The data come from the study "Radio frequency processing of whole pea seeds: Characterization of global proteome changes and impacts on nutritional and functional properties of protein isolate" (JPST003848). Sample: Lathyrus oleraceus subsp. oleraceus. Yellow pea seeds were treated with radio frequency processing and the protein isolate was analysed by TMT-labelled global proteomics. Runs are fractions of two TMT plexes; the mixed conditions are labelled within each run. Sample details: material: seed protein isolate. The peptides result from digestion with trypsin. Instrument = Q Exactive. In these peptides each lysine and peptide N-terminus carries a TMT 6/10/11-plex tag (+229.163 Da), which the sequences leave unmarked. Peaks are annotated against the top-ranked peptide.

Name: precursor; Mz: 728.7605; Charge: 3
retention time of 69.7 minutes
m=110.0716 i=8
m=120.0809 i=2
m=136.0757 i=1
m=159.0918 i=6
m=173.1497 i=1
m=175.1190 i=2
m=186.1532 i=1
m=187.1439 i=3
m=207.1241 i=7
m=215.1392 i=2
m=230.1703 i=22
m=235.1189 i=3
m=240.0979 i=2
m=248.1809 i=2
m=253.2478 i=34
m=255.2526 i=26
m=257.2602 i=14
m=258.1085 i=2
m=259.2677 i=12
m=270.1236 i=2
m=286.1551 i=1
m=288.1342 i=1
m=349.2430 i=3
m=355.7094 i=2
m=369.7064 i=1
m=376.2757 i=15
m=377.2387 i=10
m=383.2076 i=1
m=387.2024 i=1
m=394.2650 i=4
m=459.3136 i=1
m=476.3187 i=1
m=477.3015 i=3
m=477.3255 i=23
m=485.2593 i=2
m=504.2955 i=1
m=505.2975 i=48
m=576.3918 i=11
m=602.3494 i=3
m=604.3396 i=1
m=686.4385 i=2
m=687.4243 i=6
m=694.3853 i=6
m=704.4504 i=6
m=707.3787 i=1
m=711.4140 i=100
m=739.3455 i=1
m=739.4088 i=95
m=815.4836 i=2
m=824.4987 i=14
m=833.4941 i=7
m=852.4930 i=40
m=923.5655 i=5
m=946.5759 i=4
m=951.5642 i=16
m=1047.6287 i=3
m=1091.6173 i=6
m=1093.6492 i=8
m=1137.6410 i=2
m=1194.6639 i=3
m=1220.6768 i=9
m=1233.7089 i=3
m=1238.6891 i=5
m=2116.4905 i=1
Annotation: 110.07 imm H; 120.08 imm F; 159.09 imm W; 187.14 int TL-CO; 207.12 int PH-CO; 215.14 int TL; 230.17 intact tag; 235.12 int PH; 240.10 int EQ-H2O; 258.11 int EQ; 270.12 int WT-H2O; 286.16 int VW; 288.13 int WT; 349.24 a1; 376.28 y1; 377.24 b1; 387.20 int VWT; 459.31 y2-H2O; 477.30 a2; 477.33 y2; 505.30 b2; 576.39 y3; 602.35 b3; 686.44 y4-H2O; 687.42 y4-NH3; 704.45 y4; 711.41 a4; 739.41 b4; 815.48 y5-H2O; 824.50 a5; 833.49 y5; 852.49 b5; 923.57 a6; 946.58 y6; 951.56 b6; 1047.63 y7; 1137.64 b7; 1220.68 b8-H2O; 1233.71 y8; 1238.69 b8
Possible peptides:
1. FQPHLVWTLEQVTK 0.99
Modified residues: only the fixed ones
Formula: C98[13C]8H164N22[15N]2O25
Calculated mass: 2183.2509 Da
Error: +4.0 ppm
Matched intensity: 79%
Bonds covered: 13 of 13
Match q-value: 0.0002
Protein: Sulfurtransferase (KIW84_010268, A0A9D4YKE6)